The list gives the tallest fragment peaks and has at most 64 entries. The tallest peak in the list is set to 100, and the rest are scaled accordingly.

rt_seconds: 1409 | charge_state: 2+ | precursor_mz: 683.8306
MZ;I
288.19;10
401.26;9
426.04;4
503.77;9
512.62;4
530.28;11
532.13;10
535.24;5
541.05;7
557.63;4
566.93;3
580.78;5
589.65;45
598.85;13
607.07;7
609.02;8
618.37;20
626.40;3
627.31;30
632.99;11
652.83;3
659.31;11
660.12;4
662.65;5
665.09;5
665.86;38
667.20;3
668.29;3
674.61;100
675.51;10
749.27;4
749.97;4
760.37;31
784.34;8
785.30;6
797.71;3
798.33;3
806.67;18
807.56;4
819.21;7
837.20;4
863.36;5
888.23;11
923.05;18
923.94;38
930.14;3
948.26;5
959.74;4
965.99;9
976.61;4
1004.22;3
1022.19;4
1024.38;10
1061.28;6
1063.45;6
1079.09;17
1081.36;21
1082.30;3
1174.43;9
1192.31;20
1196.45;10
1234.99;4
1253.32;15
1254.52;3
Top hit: IGDGTM(+31.99)TEEIIR
Match confidence: strong
Mods: dioxidation on M6 | Molecular formula: C55H95N15O23S | Theoretical neutral mass: 1365.6446 Da | Error: +1.5 ppm | Share of listed intensity explained: 60% | Bonds covered: 10 of 11 | From protein: Formate acetyltransferase (C8U37_10827, A0A2T5IKY9) | Species: Trichococcus patagoniensis | Precursor neutral mass: 1365.647 Da
Fragment assignments: 288.19: y2; 401.26: y3; 426.04: b5-H2O; 503.77: y8-H2O²⁺; 512.62: y8²⁺; 530.28: y4; 532.13: y9-H2O²⁺; 589.65: y10-H2O²⁺; 598.85: y10²⁺; 607.07: b6; 618.37: y11-H2O²⁺; 627.31: y11²⁺; 659.31: y5; 660.12: y5+i; 674.61: prec-H2O²⁺; 760.37: y6; 819.21: b8-H2O; 837.20: b8; 948.26: b9-H2O; 1024.38: y8; 1061.28: b10-H2O; 1063.45: y9-H2O; 1081.36: y9; 1082.30: y9+i; 1174.43: b11-H2O; 1192.31: b11; 1196.45: y10; 1253.32: y11

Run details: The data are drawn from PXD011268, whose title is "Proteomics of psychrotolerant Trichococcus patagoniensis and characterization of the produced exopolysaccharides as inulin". Source species: Trichococcus patagoniensis. Conditions of this sample: strain: DSM 18806T; material: cells; treatment: growth at 30 °C; extract: French press lysate, in-gel tryptic digest; fraction: gel slice a. Enzymatic digestion was performed using trypsin. Fragmentation by CID; spectra measured on LTQ Orbitrap. Fragment tolerance: 0.5 m/z.